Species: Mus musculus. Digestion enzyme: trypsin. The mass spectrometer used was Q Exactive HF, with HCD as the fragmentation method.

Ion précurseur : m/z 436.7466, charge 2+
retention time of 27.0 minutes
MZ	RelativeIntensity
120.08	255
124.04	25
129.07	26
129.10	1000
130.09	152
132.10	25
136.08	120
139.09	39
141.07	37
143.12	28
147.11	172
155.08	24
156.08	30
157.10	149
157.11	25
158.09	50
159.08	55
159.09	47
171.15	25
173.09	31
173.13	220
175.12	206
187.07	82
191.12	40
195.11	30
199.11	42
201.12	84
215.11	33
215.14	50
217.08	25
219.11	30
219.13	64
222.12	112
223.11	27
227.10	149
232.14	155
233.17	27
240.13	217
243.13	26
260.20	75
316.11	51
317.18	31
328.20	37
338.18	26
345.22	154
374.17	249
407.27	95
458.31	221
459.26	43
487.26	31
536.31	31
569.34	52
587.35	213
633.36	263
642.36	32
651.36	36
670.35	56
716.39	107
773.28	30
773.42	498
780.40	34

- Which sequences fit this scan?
  VGEELLGR
Conf.: very strong, 99%

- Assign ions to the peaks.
  129.10 is a2 | 139.09 is b2-18 | 157.10 is b2 | 157.11 is y1-18 | 158.09 is y1-17 | 159.08 is int(GE-28) | 175.12 is y1 | 187.07 is int(GE) | 215.11 is y2-17 | 215.14 is int(EL-28) | 232.14 is y2 | 243.13 is int(EL) | 316.11 is int(GEE) | 328.20 is y3-17 | 345.22 is y3 | 458.31 is y4 | 569.34 is y5-18 | 587.35 is y5 | 716.39 is y6 | 773.42 is y7

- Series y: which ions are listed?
  y1, y2, y3, y4, y5, y6 and y7.

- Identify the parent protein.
  ATP synthase F(1) complex subunit alpha, mitochondrial (Atp5f1a, Q03265), residues 142 to 149.

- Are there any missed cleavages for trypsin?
  None present.